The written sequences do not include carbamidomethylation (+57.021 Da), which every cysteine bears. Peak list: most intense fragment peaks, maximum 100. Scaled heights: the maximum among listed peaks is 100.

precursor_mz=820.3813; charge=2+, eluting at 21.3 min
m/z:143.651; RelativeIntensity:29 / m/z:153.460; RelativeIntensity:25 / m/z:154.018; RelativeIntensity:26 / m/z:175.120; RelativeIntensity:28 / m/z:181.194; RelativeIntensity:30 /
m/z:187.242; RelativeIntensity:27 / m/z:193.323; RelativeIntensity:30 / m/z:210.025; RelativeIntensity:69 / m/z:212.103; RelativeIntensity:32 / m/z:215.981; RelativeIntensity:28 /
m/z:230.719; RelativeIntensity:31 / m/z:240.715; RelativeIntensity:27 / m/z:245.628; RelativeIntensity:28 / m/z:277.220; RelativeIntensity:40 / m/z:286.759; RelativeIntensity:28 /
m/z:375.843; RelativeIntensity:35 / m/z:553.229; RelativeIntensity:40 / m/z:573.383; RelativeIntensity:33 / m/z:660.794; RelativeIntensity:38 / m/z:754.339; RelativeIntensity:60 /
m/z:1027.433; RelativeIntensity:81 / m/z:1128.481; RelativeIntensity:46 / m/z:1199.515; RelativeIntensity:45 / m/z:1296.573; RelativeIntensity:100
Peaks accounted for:
175.12  y1
754.34  y6
1027.43  y9
1128.48  y10
1199.52  y11
1296.57  y12
Likeliest peptide: KTNPATGTN[Deamidated]ESTFDR
ID confidence: strong
Next best: none
PTMs: deamidation on N9 | Molecular formula: C67H106N20O28 | Calculated mass: 1638.7485 Da | Error: -0.3 ppm | Share of listed intensity explained: 38% | Source protein: Hypothetical lipoprotein (Fjoh_4072, A5FCI7) | Taxon: Flavobacterium johnsoniae | Residues the ladder does not order: K1-N3, G7-N9, E10-D14

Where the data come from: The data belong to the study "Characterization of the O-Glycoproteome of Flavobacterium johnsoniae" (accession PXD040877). The sample comes from Flavobacterium johnsoniae UW101. The sample: strain: UW101; extract: SDS-PAGE gel bands, trypsin digest. Peptides were produced with trypsin as the protease. MS/MS acquired on Orbitrap Fusion Lumos.